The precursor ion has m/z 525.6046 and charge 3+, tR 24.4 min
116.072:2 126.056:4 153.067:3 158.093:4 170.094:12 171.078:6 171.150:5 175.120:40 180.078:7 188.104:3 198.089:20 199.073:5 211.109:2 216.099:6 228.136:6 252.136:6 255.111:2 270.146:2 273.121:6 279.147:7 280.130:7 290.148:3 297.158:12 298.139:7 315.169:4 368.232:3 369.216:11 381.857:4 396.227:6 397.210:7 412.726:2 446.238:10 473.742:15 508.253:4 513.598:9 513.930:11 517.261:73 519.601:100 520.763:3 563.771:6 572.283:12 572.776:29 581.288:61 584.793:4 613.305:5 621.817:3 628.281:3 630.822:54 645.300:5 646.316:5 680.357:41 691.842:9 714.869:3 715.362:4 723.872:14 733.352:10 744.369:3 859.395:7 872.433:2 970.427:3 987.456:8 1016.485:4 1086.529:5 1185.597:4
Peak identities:
y1 175.120
y2 290.148
y4 446.238
y6 646.316
y7 733.352
y9++ 473.742
y10++ 517.261
y11++ 581.288
y12++ 630.822
y13++ 680.357
y14++ 723.872
b2 216.099
b3 315.169
y1-NH3 158.093
y2-NH3 273.121
y8-NH3 872.433
y10-NH3 1016.485
y10-H2O++ 508.253
y11-H2O++ 572.283
y11-NH3++ 572.776
y12-H2O++ 621.817
y14-H2O++ 714.869
y14-NH3++ 715.362
b2-H2O 198.089
b2-NH3 199.073
b3-H2O 297.158
b3-NH3 298.139
b4-H2O 396.227
b4-NH3 397.210
b8-H2O++ 412.726
b10-H2O++ 520.763
b12-H2O++ 584.793
b14-H2O++ 691.842
a2 188.104
precursor-H2O+++ 519.601
internal VQ 228.136
Possible peptides:
#1 QSVVQSGRSEAGVDR (prob. 99%)
Mods: none; Mass error: +7.1 ppm; Matched intensity: 80%; Bond coverage: 11 of 14; From protein: Biorientation of chromosomes in cell division protein 1-like 2 (BOD1L2, Q8IYS8); Location: 104-118; Residues the ladder does not order: G7-R8, E10-A11, G12-V13

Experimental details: Sample from Homo sapiens. Cleaved with trypsin. Note that fragmentation was by HCD.